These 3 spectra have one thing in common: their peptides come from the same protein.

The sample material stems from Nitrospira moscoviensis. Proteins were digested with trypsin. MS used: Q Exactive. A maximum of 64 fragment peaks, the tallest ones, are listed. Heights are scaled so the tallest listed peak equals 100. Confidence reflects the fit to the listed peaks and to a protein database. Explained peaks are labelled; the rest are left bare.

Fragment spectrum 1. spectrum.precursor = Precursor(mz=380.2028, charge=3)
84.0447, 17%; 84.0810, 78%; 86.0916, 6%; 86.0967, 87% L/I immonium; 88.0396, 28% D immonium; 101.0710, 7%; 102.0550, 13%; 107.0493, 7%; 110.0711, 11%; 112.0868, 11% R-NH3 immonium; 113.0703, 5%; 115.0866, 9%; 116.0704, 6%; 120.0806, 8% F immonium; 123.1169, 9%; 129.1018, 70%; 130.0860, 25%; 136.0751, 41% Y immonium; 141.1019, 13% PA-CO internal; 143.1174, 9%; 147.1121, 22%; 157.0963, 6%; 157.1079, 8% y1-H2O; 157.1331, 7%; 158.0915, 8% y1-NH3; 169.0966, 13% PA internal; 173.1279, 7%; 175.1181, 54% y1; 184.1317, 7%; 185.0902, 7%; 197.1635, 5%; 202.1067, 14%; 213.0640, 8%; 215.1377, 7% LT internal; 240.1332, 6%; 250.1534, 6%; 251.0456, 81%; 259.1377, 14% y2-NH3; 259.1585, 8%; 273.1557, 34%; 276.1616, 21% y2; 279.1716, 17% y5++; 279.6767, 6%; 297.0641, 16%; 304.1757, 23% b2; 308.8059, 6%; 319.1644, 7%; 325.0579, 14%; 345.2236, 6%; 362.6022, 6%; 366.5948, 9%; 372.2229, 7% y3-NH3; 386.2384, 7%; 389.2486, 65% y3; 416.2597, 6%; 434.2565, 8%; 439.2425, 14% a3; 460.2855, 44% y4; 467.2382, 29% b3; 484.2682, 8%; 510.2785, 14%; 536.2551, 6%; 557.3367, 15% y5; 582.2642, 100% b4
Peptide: RFYDPALTR (0.99)

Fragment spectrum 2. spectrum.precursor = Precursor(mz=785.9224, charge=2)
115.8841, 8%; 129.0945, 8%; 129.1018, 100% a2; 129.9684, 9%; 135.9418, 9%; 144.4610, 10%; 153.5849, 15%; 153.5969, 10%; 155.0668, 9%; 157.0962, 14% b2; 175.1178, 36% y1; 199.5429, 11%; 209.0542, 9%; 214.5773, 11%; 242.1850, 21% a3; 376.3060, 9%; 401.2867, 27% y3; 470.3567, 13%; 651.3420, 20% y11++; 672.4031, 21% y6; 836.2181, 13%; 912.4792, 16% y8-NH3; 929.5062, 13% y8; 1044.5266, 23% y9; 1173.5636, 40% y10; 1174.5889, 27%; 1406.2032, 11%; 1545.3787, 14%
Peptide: GVLKEDQEGVDILR (0.99)

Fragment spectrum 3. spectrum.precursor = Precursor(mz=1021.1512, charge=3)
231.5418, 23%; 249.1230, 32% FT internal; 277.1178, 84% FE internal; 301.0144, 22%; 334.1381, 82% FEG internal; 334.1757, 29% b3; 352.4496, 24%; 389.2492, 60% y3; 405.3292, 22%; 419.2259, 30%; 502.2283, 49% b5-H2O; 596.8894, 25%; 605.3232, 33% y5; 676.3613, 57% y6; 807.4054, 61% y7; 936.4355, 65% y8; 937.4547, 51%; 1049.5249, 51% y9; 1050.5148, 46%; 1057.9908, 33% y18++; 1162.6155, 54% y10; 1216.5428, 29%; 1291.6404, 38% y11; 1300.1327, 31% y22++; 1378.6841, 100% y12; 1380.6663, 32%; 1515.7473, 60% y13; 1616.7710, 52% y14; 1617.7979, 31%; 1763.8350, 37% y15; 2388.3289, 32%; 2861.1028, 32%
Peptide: SVFEGLWQTSYFTHSELIEMATDTLR (0.99)

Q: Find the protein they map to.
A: Uncharacterized protein (NITMOv2_3627, A0A0K2GGQ6).

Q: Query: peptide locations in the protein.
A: GVLKEDQEGVDILR (91-104), RFYDPALTR (133-141), SVFEGLWQTSYFTHSELIEMATDTLR (224-249).

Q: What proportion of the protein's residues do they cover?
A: Out of 332 residues, 49; that is 15%.